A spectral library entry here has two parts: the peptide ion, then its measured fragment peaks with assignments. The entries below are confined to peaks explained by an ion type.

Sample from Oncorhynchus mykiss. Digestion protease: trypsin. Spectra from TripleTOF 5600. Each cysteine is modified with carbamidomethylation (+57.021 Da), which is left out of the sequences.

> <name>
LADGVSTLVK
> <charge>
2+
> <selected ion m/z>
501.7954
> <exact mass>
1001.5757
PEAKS
246.179 3 [y2],
272.124 2 [internal DGV],
300.157 5 [b3],
359.264 2 [y3],
460.318 3 [y4],
492.784 5 [p-H2O++],
547.349 17 [y5],
646.406 3 [y6],
703.433 15 [y7],
800.462 2 [y8-H2O],
818.454 100 [y8],
889.498 47 [y9]
Estimated confidence: almost certain

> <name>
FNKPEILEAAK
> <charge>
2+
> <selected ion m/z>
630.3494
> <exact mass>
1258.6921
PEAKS
218.146 5 [y2],
262.118 10 [b2],
340.197 15 [internal NKP],
418.234 8 [y4],
499.790 8 [y9++],
531.309 15 [y5],
582.311 15 [internal PEILE],
621.848 12 [p-NH3++],
825.455 15 [b7-NH3],
870.494 100 [y8],
998.580 10 [y9],
1042.557 5 [b9]
Estimated confidence: highly likely